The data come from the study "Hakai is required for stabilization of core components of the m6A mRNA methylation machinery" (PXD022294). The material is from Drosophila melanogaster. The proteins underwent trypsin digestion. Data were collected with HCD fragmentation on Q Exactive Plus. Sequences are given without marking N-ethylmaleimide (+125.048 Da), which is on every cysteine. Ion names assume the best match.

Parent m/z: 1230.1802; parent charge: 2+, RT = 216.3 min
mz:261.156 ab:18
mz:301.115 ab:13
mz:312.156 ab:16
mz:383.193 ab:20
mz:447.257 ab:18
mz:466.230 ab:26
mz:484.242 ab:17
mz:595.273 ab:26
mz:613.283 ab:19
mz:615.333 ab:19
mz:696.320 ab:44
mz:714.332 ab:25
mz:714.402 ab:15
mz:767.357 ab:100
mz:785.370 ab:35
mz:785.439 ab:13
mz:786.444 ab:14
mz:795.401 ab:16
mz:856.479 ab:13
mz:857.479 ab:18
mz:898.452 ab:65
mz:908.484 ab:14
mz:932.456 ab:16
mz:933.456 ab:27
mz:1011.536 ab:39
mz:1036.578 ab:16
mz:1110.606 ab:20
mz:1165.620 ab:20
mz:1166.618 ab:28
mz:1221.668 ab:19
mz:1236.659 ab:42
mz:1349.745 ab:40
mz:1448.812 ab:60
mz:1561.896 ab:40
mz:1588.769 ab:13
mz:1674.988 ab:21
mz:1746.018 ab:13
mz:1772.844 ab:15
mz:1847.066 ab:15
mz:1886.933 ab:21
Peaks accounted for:
- 261.156: y2
- 312.156: b3
- 383.193: b4
- 447.257: y4
- 466.230: b5-H2O
- 484.242: b5
- 595.273: b6-H2O
- 613.283: b6
- 696.320: b7-H2O
- 714.332: b7
- 767.357: b8-H2O
- 785.370: b8
- 795.401: y7
- 898.452: b9
- 908.484: y8
- 1011.536: b10
- 1036.578: y9
- 1110.606: b11
- 1165.620: y10
- 1166.618: y10 isotope
- 1221.668: precursor-NH3++
- 1236.659: y11
- 1349.745: y12
- 1448.812: y13
- 1561.896: y14
- 1674.988: y15
- 1746.018: y16
- 1847.066: y17
Suggested sequence: [Delta:H(2)C(2)]-VGEATETALIVLAEKLNSFSVNK, probability 90%
PTMs: an acetaldehyde adduct on the N-terminus
Monoisotopic mass: 2458.3319 Da
Bond coverage: 16 of 22
Order not shown by the fragments: V1-E3, N17-F19, S20-V21, N22-K23